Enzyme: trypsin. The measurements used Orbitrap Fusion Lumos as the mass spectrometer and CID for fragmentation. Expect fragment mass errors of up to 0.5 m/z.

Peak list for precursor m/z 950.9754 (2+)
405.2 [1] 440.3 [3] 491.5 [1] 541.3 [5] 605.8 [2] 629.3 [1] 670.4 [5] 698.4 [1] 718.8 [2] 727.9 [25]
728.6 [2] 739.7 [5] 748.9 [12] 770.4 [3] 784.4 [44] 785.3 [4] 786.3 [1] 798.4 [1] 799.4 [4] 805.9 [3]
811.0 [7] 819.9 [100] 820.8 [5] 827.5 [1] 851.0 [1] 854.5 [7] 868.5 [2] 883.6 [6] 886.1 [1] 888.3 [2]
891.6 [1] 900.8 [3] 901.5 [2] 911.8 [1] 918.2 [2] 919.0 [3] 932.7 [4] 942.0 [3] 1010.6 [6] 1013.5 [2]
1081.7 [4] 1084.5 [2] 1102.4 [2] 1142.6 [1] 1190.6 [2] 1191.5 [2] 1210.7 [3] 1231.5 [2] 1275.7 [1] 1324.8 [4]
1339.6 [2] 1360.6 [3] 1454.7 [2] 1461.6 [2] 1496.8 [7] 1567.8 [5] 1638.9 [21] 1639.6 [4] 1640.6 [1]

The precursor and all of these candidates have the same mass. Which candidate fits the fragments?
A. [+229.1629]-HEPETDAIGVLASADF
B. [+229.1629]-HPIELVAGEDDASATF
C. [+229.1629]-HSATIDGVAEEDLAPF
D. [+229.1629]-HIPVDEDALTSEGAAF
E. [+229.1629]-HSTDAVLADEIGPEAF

C, [+229.1629]-HSATIDGVAEEDLAPF. b and y ions that find a matching peak: 2 for A, 4 for B, 20 for C, 2 for D and 3 for E.

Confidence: secure
Explained peaks: 541.3: b9++, 670.4: b11++, 727.9: b12++, 784.4: b13++, 819.9: b14++, 854.5: b6, 883.6: a7, 942.0: parent-H2O++, 1010.6: b8, 1081.7: b9, 1210.7: b10, 1454.7: b12, 1567.8: b13, 1638.9: b14